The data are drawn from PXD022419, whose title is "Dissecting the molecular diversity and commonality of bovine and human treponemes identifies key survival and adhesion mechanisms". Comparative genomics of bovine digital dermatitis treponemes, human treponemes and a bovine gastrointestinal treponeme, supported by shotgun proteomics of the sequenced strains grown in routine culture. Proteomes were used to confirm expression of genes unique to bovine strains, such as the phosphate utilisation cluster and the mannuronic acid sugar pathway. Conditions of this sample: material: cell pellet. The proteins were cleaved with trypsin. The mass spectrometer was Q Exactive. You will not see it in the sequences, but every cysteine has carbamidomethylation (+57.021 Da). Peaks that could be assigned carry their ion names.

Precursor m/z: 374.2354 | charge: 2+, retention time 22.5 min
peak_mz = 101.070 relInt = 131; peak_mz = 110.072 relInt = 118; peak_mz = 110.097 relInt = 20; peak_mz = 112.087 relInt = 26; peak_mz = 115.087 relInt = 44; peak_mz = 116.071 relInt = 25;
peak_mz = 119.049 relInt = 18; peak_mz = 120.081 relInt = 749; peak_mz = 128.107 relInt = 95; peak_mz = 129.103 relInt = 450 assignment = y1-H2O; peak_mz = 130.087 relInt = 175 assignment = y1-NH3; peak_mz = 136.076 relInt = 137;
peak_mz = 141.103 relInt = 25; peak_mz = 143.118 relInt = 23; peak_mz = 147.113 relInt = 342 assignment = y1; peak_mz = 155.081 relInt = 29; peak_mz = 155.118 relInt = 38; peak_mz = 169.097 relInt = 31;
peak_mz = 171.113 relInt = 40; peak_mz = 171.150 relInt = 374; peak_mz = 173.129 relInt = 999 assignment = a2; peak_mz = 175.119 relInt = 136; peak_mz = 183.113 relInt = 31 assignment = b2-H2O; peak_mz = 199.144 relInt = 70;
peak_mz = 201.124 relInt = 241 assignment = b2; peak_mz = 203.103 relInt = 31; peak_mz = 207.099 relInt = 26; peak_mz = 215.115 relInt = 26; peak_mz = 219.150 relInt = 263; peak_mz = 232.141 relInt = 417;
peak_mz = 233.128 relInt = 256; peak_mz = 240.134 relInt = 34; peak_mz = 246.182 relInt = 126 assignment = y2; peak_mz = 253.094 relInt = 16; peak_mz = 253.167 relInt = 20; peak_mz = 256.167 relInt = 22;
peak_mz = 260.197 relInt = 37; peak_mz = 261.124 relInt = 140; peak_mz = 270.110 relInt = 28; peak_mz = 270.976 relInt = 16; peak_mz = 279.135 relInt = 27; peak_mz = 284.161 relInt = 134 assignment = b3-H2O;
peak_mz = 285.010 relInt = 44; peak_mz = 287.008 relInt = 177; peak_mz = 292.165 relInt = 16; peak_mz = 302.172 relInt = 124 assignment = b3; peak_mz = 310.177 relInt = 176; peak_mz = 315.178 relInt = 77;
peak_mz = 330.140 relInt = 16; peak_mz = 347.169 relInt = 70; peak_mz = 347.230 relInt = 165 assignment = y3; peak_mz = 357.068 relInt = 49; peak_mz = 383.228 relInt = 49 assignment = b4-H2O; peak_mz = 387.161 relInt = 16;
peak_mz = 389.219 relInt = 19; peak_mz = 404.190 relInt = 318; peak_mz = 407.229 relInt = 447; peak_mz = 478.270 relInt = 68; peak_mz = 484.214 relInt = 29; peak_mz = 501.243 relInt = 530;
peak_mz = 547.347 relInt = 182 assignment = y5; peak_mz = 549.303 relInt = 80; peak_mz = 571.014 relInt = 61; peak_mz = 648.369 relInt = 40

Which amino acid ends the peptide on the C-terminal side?
Lysine, symbol K.

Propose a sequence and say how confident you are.
TVTVTVK
Confidence in the match: 0.95
Likely interfering peptide: VVAAPYK, 2+, precursor 374.23. Ions: 199.144: b2 | 310.177: y2 | 407.229: y3 | 478.270: y4 | 549.303: y5 | 648.369: y6